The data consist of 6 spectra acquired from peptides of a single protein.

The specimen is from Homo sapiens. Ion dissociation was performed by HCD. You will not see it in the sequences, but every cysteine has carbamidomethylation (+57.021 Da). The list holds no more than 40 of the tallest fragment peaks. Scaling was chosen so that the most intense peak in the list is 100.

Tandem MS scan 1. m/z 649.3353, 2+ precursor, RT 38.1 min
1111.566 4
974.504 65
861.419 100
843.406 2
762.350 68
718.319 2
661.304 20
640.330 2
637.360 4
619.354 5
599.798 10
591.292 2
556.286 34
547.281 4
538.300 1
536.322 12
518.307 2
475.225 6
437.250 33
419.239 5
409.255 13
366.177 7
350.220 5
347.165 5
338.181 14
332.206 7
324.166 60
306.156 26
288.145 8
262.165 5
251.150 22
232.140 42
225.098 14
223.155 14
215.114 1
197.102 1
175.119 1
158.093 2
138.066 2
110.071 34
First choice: VSHLVTWQDGR
How sure: high
Ion assignments: [(175.12, "y1+ +R"), (232.14, "y2+ +G"), (347.17, "y3+ +D"), (475.23, "y4+ +Q"), (661.30, "y5+ +W"), (762.35, "y6+ +T"), (861.42, "y7+ +V"), (974.50, "y8+ +L"), (1111.57, "y9+ +H"), (556.29, "y9++"), (599.80, "y10++ +S"), (324.17, "b3+ +VSH"), (437.25, "b4+ +L"), (536.32, "b5+ +V"), (637.36, "b6+ +T"), (158.09, "y1-NH3+"), (215.11, "y2-NH3+"), (843.41, "y7-H2O+"), (547.28, "y9-H2O++"), (591.29, "y10-NH3++"), (306.16, "b3-H2O+"), (419.24, "b4-H2O+"), (518.31, "b5-H2O+"), (619.35, "b6-H2O+"), (409.26, "a4+"), (640.33, "prec-H2O++"), (197.10, "int SH-CO"), (223.16, "int HL-CO"), (225.10, "int SH"), (251.15, "int HL"), (338.18, "int SHL"), (350.22, "int HLV"), (110.07, "immonium H")]

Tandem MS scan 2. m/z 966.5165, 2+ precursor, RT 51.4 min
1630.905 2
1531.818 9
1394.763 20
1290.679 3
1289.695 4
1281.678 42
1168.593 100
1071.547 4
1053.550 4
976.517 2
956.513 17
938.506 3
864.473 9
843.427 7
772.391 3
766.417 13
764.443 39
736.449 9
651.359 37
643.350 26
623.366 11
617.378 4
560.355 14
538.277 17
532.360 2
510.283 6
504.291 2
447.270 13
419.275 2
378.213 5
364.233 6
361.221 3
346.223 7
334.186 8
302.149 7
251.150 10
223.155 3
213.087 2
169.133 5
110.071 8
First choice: GFPVHLLPDIAEPGSVAGR
How sure: high
Ion assignments: [(643.35, "y7+"), (772.39, "y8+ +E"), (843.43, "y9+ +A"), (956.51, "y10+ +I"), (1071.55, "y11+ +D"), (1168.59, "y12+ +P"), (1281.68, "y13+ +L"), (1394.76, "y14+ +L"), (1531.82, "y15+ +H"), (766.42, "y15++"), (864.47, "y17++ +PV"), (302.15, "b3+ +GFP"), (538.28, "b5+ +VH"), (651.36, "b6+ +L"), (764.44, "b7+ +L"), (976.52, "b9+ +PD"), (1289.70, "b12+ +IAE"), (938.51, "y10-H2O+"), (510.28, "a5+"), (623.37, "a6+"), (736.45, "a7+"), (213.09, "int PD"), (223.16, "int HL-CO"), (251.15, "int HL"), (334.19, "int PVH"), (364.23, "int HLL"), (447.27, "int PVHL"), (560.36, "int PVHLL"), (110.07, "immonium H")]

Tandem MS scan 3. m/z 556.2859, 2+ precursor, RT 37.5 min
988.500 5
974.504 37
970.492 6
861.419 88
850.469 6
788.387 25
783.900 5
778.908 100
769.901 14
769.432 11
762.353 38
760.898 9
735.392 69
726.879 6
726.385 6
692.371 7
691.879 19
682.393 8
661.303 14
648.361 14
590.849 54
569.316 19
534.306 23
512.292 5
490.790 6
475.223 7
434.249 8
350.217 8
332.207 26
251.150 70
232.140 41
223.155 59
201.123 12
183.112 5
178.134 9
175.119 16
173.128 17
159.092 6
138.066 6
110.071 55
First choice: HLVTWQDGR
How sure: high
Ion assignments: [(175.12, "y1+ +R"), (232.14, "y2+ +G"), (475.22, "y4+ +QD"), (661.30, "y5+ +W"), (762.35, "y6+ +T"), (861.42, "y7+ +V"), (974.50, "y8+ +L"), (251.15, "b2+ +HL"), (350.22, "b3+ +V"), (332.21, "b3-H2O+"), (223.16, "a2+"), (173.13, "int VT-CO"), (183.11, "int VT-H2O"), (201.12, "int VT"), (110.07, "immonium H"), (159.09, "immonium W")]

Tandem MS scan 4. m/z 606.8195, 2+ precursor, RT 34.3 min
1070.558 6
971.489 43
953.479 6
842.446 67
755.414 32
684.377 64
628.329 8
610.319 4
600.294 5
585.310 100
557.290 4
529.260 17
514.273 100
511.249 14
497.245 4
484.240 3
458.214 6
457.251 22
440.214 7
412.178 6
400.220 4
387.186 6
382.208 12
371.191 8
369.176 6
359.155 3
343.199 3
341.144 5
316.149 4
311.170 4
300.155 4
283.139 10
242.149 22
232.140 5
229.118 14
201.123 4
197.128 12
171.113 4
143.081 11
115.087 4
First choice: AAVESAVAGPQGR
How sure: high
Ion assignments: [(232.14, "y2+ +GR"), (457.25, "y4+ +PQ"), (514.27, "y5+ +G"), (585.31, "y6+ +A"), (684.38, "y7+ +V"), (755.41, "y8+ +A"), (842.45, "y9+ +S"), (971.49, "y10+ +E"), (1070.56, "y11+ +V"), (143.08, "b2+ +AA"), (242.15, "b3+ +V"), (371.19, "b4+ +E"), (529.26, "b6+ +SA"), (628.33, "b7+ +V"), (497.25, "y5-NH3+"), (953.48, "y10-H2O+"), (440.21, "b5-H2O+"), (511.25, "b6-H2O+"), (610.32, "b7-H2O+"), (115.09, "a2+"), (343.20, "a4+"), (171.11, "int AV"), (201.12, "int VE-CO"), (229.12, "int VE"), (283.14, "int GPQ"), (300.16, "int AVE"), (316.15, "int VES"), (387.19, "int AVES")]

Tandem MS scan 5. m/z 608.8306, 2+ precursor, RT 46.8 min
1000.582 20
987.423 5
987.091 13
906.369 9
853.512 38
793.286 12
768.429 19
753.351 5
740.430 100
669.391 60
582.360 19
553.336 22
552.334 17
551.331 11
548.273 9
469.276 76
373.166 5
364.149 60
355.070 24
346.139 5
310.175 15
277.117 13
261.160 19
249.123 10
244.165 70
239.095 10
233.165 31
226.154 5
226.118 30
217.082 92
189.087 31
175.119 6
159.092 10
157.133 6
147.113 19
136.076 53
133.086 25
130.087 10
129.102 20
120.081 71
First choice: SEFLASLPQPK
How sure: high
Ion assignments: [(147.11, "y1+ +K"), (244.17, "y2+ +P"), (469.28, "y4+ +PQ"), (582.36, "y5+ +L"), (669.39, "y6+ +S"), (740.43, "y7+ +A"), (853.51, "y8+ +L"), (1000.58, "y9+ +F"), (217.08, "b2+ +SE"), (364.15, "b3+ +F"), (548.27, "b5+ +LA"), (129.10, "y1-H2O+"), (130.09, "y1-NH3+"), (226.15, "y2-H2O+"), (346.14, "b3-H2O+"), (189.09, "a2+"), (226.12, "int PQ"), (233.17, "int FL-CO"), (249.12, "int EF-CO"), (261.16, "int FL"), (277.12, "int EF"), (120.08, "immonium F")]

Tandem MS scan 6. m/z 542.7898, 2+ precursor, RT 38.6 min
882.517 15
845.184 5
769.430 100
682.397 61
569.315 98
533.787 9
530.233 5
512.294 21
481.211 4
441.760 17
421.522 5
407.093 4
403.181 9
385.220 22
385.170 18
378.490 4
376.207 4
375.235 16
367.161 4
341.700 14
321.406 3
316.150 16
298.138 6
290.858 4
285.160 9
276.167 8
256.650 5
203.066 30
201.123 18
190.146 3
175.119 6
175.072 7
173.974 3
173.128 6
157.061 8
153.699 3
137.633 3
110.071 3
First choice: SDLSLGHVTR
How sure: high
Ion assignments: [(175.12, "y1+ +R"), (276.17, "y2+ +T"), (375.24, "y3+ +V"), (512.29, "y4+ +H"), (569.32, "y5+ +G"), (285.16, "y5++"), (682.40, "y6+ +L"), (341.70, "y6++"), (769.43, "y7+ +S"), (385.22, "y7++"), (882.52, "y8+ +L"), (441.76, "y8++"), (203.07, "b2+ +SD"), (316.15, "b3+ +L"), (403.18, "b4+ +S"), (298.14, "b3-H2O+"), (385.17, "b4-H2O+"), (175.07, "a2+"), (533.79, "prec-H2O++"), (173.13, "int LS-CO"), (201.12, "int LS"), (110.07, "immonium H")]

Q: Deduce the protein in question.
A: Sedoheptulokinase (SHPK, Q9UHJ6).

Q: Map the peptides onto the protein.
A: AAVESAVAGPQGR (46-58), VSHLVTWQDGR (121-131), HLVTWQDGR (123-131), SEFLASLPQPK (134-144), GFPVHLLPDIAEPGSVAGR (221-239), SDLSLGHVTR (391-400).

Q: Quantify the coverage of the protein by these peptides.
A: 64/478 residues (13%).